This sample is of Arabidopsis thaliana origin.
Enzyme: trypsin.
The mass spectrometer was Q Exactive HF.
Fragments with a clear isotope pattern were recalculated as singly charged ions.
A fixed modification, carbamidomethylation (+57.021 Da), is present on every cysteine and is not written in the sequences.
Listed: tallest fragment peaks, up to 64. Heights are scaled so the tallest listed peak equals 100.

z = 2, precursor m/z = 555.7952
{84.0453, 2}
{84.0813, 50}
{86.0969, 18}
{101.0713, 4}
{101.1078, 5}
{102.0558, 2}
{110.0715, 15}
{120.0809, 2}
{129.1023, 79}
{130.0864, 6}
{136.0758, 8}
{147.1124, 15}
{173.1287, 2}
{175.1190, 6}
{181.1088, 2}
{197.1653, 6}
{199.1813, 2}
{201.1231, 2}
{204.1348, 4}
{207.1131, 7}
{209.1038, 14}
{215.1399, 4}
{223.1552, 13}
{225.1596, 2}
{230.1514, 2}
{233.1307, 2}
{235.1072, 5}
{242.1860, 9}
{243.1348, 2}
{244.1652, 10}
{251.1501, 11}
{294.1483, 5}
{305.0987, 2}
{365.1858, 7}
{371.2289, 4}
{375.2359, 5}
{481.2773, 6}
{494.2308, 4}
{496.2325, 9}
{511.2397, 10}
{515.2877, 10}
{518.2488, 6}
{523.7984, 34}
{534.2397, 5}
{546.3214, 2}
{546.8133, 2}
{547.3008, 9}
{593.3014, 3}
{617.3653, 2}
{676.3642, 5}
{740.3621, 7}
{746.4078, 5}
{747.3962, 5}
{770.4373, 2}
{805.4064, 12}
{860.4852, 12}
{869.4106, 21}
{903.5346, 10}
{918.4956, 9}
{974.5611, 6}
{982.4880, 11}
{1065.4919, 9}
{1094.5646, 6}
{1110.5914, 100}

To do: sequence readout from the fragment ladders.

Precursor record: m/z 555.7952 | charge 2+ | neutral mass 1109.576 Da.

From the C-terminus, the y series, with water plus one proton (19.018) as its origin:
y1 147.1124: +128.0946 = K
y2 294.1483: +147.0359 = M(+15.99)
y3 365.1858: +71.0375 = A
y4 494.2308: +129.0450 = E
y5 593.3014: +99.0706 = V
y6 740.3621: +147.0607 = F
y7 869.4106: +129.0485 = E
y8 982.4880: +113.0774 = L/I
Last y ion to whole peptide (MH+): 128.10 = K

The b ladder begins at 1.007 (a proton) and is read from the N-terminus:
b2 242.1860: +241.1787 = a gap that may be K + L/I (this step gives no order)
b3 371.2289: +129.0429 = E
b5 617.3653: +246.1364 = a gap that may be F + V (this step gives no order)
b6 746.4078: +129.0425 = E
The last b ion falls 346.16 short of MH+ minus water, which corresponds to unidentified residues

KLEFVEAM[+15.9949]K, calculated mass 1109.579 Da, is the peptide that was matched. Note that the steps do not separate L from I.

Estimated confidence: 99%
Peak assignments:
84.05 → immonium E-H2O
84.08 → immonium K-NH3
86.10 → immonium L/I
101.11 → a1
102.06 → immonium E
120.08 → immonium F
129.10 → y1-H2O
130.09 → y1-NH3
147.11 → y1
225.16 → b2-NH3
230.15 → y2-CH4SO
242.19 → b2
294.15 → y2
365.19 → y3
371.23 → b3
494.23 → y4
523.80 → precursor-CH4SO(2+)
593.30 → y5
617.37 → b5
676.36 → y6-CH4SO
740.36 → y6
746.41 → b6
805.41 → y7-CH4SO
869.41 → y7
918.50 → y8-CH4SO
982.49 → y8
1110.59 → precursor